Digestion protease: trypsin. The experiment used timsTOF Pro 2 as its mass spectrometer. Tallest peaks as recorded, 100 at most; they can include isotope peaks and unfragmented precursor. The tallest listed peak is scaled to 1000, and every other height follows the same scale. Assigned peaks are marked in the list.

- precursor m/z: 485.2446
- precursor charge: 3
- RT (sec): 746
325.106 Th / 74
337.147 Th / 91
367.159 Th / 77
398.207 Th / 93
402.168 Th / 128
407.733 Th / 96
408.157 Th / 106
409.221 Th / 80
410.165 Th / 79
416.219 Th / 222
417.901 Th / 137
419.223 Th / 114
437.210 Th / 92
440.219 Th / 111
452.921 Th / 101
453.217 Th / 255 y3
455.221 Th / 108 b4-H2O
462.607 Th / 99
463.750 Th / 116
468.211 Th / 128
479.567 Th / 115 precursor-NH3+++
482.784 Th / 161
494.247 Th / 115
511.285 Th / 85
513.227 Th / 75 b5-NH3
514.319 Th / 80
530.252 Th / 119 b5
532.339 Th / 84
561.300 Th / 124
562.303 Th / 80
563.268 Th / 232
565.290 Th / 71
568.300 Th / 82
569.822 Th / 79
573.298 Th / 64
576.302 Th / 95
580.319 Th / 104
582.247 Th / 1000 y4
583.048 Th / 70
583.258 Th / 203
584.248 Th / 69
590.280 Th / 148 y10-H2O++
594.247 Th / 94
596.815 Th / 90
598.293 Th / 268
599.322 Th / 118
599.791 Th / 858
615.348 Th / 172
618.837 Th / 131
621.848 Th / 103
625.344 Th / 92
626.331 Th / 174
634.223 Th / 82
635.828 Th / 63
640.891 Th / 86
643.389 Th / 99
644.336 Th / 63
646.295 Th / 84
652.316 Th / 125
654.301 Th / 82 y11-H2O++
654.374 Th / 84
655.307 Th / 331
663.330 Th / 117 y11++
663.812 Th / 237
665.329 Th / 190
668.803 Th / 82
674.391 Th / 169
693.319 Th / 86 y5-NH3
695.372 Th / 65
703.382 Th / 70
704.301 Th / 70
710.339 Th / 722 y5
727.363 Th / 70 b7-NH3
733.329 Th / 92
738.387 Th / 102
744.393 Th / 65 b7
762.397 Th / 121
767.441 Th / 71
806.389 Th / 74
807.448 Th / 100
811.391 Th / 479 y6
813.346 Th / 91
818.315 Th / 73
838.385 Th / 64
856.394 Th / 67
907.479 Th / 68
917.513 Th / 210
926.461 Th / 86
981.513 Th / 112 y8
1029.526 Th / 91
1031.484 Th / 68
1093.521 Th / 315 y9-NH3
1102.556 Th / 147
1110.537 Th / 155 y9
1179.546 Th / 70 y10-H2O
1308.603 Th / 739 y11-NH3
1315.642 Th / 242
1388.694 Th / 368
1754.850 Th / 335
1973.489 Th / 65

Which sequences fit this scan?
KQSEGLTKEYDR (99%)

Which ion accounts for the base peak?
m/z 582.247 = y4; the last 4 residues (EYDR), charge 1+.